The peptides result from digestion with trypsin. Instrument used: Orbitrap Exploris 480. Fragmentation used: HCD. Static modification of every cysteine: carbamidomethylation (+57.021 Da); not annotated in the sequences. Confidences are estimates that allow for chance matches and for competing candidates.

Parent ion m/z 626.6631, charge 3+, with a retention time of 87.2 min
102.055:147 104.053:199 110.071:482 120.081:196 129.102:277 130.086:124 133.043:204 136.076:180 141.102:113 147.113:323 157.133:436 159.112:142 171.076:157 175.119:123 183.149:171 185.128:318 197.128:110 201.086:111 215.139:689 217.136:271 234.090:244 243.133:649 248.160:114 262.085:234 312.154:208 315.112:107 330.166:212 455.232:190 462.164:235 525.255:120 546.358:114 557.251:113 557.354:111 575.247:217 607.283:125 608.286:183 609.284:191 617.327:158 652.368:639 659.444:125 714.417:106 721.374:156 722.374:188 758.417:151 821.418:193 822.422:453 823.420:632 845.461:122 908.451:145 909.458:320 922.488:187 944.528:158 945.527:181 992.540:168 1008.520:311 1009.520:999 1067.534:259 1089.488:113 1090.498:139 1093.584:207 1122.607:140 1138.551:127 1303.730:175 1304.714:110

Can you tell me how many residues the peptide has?
Number of residues: 17.

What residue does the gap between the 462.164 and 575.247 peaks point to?
The interval measures 113.083 and matches leucine or isoleucine (L/I), residue mass 113.084.

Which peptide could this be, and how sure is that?
#1 CTAEIPLTDAM[Oxidation]IASLKK [99%]

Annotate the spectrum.
* 147.113 = y1
* 546.358 = y5
* 659.444 = y6
* 992.540 = y9
* 1093.584 = y10
* 1303.730 = y12
* 652.368 = y12 2+
* 262.085 = b2
* 462.164 = b4
* 575.247 = b5
* 129.102 = y1-H2O
* 130.086 = y1-NH3
* 315.112 = b3-H2O
* 133.043 = a1
* 234.090 = a2
* 312.154 = LTD-H2O internal
* 330.166 = LTD internal
* 102.055 = immonium E
* 104.053 = immonium M